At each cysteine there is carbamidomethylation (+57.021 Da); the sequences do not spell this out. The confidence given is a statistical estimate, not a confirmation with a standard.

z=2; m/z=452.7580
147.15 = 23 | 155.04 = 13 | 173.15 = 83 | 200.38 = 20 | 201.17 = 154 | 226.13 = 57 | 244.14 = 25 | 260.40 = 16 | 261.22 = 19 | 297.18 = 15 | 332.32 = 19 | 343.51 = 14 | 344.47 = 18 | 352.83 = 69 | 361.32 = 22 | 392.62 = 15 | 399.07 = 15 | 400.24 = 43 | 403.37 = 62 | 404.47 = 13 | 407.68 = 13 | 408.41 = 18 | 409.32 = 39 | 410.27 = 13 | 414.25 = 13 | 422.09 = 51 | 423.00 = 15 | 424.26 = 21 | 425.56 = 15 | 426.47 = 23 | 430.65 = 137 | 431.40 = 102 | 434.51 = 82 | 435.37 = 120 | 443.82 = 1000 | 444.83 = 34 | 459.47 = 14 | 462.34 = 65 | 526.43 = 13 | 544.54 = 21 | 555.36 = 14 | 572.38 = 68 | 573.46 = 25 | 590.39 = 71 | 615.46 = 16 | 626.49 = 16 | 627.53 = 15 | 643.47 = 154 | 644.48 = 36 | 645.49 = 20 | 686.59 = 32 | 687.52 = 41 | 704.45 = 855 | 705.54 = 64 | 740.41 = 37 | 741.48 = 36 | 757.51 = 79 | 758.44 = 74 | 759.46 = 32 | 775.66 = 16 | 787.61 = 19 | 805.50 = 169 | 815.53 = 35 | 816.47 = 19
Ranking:
  VTNQTTLK - almost certain, 99%
Molecular formula: C38H69N11O14 | Calculated monoisotopic mass: 903.5025 Da | Mass error: -1.2 ppm | Backbone bonds with an ion: 6 of 7 | Observed mass: 903.501 Da | Order not fixed by the main ion series: T6-L7
Identified fragments:
147.15,y1
173.15,a2
201.17,b2
352.83,y6^2+
361.32,y3
403.37,y7^2+
443.82,parent-H2O^2+
462.34,y4
572.38,y5-H2O
590.39,y5
704.45,y6
705.54,y6 isotope
740.41,b7-H2O
758.44,b7
759.46,b7 isotope
805.50,y7

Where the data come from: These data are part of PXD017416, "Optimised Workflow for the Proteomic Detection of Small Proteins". Sample from Bacillus subtilis subsp. subtilis str. 168. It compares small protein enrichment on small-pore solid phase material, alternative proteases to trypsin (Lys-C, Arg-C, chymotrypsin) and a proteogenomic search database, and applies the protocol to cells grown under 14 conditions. Sample conditions: strain: 168 trp+; material: cells; extract: Lys-C digest; method: LTQ Orbitrap Elite, CID. Digestion protease: trypsin. Ion dissociation was performed by CID. Low-resolution MS/MS; allow 0.5 m/z on fragment masses.